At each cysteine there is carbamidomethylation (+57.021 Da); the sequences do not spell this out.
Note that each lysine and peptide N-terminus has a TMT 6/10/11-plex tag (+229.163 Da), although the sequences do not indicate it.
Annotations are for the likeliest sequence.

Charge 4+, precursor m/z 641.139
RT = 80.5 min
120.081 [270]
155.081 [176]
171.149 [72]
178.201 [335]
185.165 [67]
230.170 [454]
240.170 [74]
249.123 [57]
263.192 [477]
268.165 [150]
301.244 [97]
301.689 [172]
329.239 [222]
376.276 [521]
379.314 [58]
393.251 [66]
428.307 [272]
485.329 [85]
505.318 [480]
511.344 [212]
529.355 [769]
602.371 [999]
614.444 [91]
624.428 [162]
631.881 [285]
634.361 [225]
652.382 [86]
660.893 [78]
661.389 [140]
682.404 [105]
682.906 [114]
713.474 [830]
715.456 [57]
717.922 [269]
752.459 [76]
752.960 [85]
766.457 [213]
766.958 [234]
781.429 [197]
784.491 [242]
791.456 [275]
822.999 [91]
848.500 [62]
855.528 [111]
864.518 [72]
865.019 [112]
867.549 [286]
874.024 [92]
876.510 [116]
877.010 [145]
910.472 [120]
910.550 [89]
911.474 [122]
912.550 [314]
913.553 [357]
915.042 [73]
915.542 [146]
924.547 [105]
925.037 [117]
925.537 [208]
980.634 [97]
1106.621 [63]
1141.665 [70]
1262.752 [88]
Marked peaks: nothing assigned
Match: unassigned
Observed mass: 2560.527 Da

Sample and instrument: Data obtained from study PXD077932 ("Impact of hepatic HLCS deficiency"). Species: Mus musculus. Sample conditions: run type: fraction series; material: liver; genotype: Hlcs floxed; time: 24 h fasted; tmt mix: eGFP-injected control and iCre-injected Hlcs liver knockout; fraction: 24. Protease for the digest: trypsin. Fragment spectra were generated by HCD and measured on Orbitrap Fusion Lumos.